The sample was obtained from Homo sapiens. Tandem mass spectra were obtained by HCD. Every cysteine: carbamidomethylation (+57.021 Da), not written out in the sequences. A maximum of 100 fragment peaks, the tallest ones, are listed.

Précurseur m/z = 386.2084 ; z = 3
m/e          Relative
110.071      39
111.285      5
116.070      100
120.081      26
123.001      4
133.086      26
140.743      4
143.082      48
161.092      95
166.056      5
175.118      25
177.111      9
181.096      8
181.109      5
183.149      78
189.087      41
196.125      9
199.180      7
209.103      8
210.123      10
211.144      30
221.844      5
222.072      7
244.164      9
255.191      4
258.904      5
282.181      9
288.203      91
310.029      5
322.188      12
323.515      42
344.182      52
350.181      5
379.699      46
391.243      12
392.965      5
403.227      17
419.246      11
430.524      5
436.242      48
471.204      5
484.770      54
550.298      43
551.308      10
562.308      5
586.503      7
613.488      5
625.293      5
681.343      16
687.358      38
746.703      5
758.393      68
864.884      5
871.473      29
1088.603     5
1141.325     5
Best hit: STPLAHFDLR
Confidence: 0.99
Chemical formula: C52H81N15O15
Mass error: -0.2 ppm
Backbone bonds with an ion: 8 of 9
Source protein: Thyroglobulin (TG, P01266)
Organism: Homo sapiens
Measured neutral mass: 1155.603 Da
Ions assigned:
161.092: a2
288.203: y2
183.149: int(PL-CO)
758.393: y6
484.770: y8++
344.182: y5++
436.242: y7++
379.699: y6++
550.298: y4
323.515: y8+++
189.087: b2
110.071: imm H
687.358: y5
211.144: int(PL)
871.473: y7
120.081: imm F
175.118: y1
403.227: y3
322.188: int(LAH)
282.181: int(PLA)
209.103: int(AH)
181.109: int(AH-CO)